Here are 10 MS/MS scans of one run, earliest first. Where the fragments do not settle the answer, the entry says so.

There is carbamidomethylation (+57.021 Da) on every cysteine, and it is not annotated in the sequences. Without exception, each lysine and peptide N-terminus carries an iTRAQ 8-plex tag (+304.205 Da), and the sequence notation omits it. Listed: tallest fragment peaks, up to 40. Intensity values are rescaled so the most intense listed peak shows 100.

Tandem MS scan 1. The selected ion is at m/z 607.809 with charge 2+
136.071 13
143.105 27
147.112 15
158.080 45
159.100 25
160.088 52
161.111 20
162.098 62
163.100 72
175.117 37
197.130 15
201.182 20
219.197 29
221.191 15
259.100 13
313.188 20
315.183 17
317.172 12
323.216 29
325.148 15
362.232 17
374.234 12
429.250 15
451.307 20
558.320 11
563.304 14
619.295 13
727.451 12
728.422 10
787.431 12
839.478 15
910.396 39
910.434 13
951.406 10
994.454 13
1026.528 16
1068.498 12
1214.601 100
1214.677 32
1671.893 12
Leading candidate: unidentified

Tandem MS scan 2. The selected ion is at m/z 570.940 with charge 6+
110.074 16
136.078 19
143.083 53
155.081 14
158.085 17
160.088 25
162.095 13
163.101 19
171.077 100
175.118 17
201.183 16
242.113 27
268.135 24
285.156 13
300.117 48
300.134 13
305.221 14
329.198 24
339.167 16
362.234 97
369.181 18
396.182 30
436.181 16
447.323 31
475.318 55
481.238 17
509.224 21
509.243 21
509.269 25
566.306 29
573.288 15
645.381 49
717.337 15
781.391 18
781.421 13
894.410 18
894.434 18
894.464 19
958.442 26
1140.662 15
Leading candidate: not identified

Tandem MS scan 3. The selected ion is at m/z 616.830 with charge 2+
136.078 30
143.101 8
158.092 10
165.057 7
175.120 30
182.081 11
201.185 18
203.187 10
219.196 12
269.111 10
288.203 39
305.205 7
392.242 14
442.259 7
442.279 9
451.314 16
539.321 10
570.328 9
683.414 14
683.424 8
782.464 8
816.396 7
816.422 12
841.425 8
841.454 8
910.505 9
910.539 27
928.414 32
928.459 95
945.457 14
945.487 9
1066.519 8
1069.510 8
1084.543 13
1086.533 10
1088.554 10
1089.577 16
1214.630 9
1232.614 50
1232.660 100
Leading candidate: SNFEYLR (30%); else something unlisted (70%)
Fragment matches: 175.120: y1; 288.203: y2; 841.425: y6; 392.242: b1; 945.457: b5; 158.092: y1-NH3; 1232.660: p; 136.078: imm Y

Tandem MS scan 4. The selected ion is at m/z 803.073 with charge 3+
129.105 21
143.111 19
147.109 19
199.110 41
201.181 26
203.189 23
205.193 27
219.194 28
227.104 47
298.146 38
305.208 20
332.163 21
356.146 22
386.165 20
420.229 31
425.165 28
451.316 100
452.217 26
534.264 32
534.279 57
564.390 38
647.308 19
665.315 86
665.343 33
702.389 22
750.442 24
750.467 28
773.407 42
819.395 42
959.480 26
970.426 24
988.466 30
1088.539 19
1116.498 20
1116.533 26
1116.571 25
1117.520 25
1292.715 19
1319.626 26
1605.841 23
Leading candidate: unidentified

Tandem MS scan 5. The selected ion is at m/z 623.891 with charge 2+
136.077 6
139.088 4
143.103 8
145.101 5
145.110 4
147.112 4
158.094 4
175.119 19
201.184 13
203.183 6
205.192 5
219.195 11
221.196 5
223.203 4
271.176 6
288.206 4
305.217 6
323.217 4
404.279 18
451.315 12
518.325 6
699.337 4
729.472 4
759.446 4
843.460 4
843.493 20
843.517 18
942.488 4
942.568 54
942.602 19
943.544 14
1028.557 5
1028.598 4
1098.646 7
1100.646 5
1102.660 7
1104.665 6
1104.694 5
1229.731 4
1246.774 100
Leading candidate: VNLNTLLR (35%); else VNLQTVLR (25%); else something unlisted (40%)
Fragment matches, taking the likeliest candidate: 175.119: y1; 288.206: y2; 729.472: y6; 843.493: y7; 404.279: b1; 518.325: b2; 158.094: y1-NH3; 271.176: y2-NH3; 942.568: b6-NH3; 1246.774: p

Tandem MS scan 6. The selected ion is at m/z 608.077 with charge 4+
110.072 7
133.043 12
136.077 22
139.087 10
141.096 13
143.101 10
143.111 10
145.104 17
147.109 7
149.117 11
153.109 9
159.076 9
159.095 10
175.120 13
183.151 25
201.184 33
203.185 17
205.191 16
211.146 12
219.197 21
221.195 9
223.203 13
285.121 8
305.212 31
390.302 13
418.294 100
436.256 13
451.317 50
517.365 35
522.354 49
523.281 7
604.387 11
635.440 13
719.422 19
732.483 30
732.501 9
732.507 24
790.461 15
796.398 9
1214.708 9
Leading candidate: unassigned

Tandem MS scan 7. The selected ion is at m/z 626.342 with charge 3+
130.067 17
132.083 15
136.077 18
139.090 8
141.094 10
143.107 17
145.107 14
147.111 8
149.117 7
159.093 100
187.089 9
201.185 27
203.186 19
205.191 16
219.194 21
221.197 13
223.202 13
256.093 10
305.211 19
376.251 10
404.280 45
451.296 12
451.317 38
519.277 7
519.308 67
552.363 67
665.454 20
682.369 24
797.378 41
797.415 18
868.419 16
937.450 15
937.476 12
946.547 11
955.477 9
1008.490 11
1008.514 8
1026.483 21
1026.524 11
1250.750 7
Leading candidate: unknown

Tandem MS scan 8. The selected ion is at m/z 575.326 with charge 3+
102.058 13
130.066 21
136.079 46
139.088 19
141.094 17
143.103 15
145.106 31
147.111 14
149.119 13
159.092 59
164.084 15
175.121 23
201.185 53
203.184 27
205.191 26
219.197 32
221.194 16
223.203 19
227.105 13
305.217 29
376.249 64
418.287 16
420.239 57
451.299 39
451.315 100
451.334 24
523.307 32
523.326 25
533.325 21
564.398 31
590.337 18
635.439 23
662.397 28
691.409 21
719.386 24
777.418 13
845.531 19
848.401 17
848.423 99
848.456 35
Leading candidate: no reliable match

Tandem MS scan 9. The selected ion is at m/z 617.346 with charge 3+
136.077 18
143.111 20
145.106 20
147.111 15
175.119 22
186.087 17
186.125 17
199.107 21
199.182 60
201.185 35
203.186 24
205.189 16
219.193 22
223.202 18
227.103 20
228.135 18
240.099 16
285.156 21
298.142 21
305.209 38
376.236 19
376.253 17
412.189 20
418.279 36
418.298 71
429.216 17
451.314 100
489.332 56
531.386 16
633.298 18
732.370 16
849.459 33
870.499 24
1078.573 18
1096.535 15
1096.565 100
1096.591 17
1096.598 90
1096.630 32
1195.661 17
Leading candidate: none found

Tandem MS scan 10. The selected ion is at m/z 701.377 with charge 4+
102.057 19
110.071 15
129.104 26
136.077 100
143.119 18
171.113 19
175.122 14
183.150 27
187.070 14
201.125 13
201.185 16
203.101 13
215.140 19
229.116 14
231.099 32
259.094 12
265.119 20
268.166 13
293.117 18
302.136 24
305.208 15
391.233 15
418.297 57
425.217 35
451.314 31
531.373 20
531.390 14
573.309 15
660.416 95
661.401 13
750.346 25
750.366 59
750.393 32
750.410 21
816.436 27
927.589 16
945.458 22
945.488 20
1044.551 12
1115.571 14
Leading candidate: unidentified

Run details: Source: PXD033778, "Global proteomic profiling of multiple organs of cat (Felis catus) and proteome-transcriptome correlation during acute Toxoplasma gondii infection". The sample analysed here came from Felis catus. Sample conditions: time: 7 days post-infection. Enzymatic digestion was performed using trypsin. Source instrument: TripleTOF 5600.